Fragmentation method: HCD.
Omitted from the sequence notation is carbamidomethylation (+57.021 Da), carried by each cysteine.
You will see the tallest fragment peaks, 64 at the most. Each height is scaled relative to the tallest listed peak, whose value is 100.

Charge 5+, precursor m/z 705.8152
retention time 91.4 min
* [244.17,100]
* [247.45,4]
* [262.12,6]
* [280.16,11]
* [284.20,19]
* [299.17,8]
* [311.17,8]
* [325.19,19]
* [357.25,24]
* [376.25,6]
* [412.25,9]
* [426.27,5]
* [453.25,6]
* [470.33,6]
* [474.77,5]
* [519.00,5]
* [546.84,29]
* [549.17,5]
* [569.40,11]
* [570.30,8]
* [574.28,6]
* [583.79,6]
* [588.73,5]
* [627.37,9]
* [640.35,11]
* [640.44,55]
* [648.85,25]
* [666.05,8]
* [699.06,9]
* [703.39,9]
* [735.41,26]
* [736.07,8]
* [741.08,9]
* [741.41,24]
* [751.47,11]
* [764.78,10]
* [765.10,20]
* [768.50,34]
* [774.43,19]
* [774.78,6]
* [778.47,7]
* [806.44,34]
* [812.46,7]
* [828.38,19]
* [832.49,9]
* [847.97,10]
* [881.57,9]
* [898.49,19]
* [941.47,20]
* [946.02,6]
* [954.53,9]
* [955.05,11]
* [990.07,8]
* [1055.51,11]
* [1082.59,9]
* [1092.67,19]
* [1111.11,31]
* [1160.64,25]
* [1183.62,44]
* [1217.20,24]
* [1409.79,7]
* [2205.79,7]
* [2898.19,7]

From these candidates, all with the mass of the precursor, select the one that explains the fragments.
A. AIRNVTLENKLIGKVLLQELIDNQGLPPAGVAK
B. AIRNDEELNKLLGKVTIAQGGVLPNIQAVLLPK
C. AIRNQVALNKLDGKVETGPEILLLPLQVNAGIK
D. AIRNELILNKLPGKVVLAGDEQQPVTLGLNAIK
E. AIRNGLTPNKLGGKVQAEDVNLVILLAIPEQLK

B

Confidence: 99%
Ions assigned: 244.17 = y2; 284.20 = int. LLG; 299.17 = int. QAV; 325.19 = int. LPN; 357.25 = y3; 412.25 = int. IQAV; 453.25 = int. PNIQ; 470.33 = y4; 546.84 = y10 2+; 569.40 = y5; 570.30 = b5; 583.79 = b10-NH3 2+; 640.35 = b11-NH3 2+; 640.44 = y6; 648.85 = b11 2+; 741.08 = b21 3+; 751.47 = y7-NH3; 768.50 = y7; 828.38 = b7; 881.57 = y8; 941.47 = b8; 946.02 = b17-NH3 2+; 990.07 = b18 2+; 1055.51 = b9; 1082.59 = b20 2+; 1092.67 = y10; 1111.11 = b21 2+; 1160.64 = b22 2+; 1183.62 = b10; 1217.20 = b23 2+; 1409.79 = b12